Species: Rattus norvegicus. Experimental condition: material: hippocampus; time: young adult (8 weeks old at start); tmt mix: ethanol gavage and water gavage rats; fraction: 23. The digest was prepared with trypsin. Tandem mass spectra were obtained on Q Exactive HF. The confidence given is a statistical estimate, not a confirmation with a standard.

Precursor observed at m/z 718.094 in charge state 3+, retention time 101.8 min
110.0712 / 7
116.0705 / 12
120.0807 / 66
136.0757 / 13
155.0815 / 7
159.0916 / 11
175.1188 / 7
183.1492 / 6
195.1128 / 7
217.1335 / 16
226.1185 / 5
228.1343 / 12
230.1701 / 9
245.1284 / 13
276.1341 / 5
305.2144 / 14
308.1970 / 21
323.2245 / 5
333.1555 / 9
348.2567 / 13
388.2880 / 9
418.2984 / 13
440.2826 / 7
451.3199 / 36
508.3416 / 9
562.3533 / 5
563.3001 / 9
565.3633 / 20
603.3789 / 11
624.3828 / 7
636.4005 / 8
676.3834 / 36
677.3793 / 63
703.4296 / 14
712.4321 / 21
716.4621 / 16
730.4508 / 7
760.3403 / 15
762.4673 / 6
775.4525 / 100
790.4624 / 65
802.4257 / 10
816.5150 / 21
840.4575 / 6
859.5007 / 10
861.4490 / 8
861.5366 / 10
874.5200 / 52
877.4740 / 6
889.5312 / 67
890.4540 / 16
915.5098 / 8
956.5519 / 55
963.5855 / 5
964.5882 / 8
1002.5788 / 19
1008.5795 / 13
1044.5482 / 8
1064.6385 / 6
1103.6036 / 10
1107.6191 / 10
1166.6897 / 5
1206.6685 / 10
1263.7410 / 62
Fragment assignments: y1 +K[TMTpro] = 451.3199, y2 +N = 565.3633, y3 +F = 712.4321, y4 +F = 859.5007, y5 +P = 956.5519, y7 +PL = 1166.6897, y8 +P = 1263.7410, b1 +[TMTpro]-L = 418.2984, b3 +GS = 562.3533, b4 +D = 677.3793, b5 +L = 790.4624, b6 +V = 889.5312, a5 = 762.4673, a6 = 861.5366, internal PP = 195.1128, internal PF-CO = 217.1335, internal PF = 245.1284, internal PPL = 308.1970, imm F = 120.0807, cleaved tag = 305.2144
Possible sequences:
* [TMTpro]-LGSDLVPPLPFFNK[TMTpro] (very strong, 99%)
Modified residues: a TMTpro tag on the N-terminus and a TMTpro tag on K14
Molecular formula: C91[13C]14H164N18[15N]4O25
Backbone bonds with an ion: 11 of 13
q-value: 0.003
From protein: Reticulon-1 (Rtn1, Q64548)
Protein's organism: Rattus norvegicus
Precursor neutral mass: 2151.260 Da